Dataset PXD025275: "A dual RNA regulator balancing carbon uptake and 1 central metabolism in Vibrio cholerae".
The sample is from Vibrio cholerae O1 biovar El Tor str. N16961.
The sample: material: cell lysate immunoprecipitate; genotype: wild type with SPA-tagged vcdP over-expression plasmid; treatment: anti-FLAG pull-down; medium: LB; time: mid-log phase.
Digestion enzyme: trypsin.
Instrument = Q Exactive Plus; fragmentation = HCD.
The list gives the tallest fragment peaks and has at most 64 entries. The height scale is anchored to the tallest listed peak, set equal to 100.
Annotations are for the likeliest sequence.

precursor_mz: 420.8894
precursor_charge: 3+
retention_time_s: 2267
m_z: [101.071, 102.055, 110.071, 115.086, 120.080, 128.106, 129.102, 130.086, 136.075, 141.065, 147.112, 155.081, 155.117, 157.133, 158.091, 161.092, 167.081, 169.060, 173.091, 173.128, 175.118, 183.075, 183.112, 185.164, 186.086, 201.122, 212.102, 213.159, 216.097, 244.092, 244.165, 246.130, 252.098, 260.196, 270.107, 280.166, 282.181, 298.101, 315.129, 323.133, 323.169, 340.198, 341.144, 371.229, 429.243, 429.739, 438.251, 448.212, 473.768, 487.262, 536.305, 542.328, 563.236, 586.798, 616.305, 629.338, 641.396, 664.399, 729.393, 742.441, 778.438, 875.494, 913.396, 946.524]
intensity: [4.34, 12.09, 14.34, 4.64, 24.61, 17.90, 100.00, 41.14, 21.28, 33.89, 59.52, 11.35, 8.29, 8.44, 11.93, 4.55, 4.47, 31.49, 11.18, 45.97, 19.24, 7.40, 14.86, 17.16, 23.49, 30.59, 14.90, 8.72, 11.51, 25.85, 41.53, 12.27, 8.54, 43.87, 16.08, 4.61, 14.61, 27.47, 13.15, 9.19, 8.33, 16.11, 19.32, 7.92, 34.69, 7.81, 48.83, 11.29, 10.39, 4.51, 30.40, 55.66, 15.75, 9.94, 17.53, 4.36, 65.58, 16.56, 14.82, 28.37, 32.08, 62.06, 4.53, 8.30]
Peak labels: y1 147.112, y2 260.196, y4 536.305, y5 664.399, y6 778.438, y7 875.494, y7(2+) 438.251, y8 946.524, y8(2+) 473.768, b2 186.086, b3 315.129, y1-18 129.102, y1-17 130.086, y3-18 371.229, y7-18(2+) 429.243, y7-17(2+) 429.739, y10-17(2+) 586.798, b2-17 169.060, b3-17 298.101, a2 158.091, PNK internal 340.198, PNKF internal 487.262, PNKFE internal 616.305, PNKFEL internal 729.393, immonium E 102.055, immonium F 120.080
Best hit: ANEAPNKFELK (prob. 99%)
PTMs: none
Elemental formula: C56H89N15O18
Mass error: -3.7 ppm
Share of listed intensity explained: 52%
Backbone bonds with an ion: 8 of 10
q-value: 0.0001
From protein: Multidrug resistance protein, putative (VC_0164, Q9KVI2)
Precursor neutral mass: 1259.646 Da